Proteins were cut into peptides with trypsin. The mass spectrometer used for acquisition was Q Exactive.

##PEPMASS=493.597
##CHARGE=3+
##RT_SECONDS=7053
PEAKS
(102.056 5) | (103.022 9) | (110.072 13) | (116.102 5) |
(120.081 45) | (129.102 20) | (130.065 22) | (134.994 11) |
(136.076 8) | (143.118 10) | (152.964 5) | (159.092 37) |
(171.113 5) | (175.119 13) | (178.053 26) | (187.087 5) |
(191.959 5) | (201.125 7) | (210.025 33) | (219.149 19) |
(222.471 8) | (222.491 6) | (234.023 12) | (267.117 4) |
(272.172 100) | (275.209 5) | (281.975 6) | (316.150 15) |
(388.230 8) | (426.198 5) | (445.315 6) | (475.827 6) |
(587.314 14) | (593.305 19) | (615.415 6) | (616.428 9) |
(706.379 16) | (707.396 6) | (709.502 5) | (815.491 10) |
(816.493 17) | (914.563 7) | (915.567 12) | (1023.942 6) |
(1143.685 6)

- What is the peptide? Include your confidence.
  GIVHADLWSLDPR
How sure: near certain, 99%
Also possible: none found

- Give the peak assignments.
  y1 at 175.119, y2 at 272.172, y5 at 587.314, b2 at 171.113, b6 at 593.305, a2 at 143.118, SLD internal at 316.150, immonium H at 110.072, immonium W at 159.092

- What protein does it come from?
  (thale cress) hypothetical protein (AT9943_LOCUS21802, A0A7G2FJ54), residues 267 to 279; number of other genes with the same peptide: 5.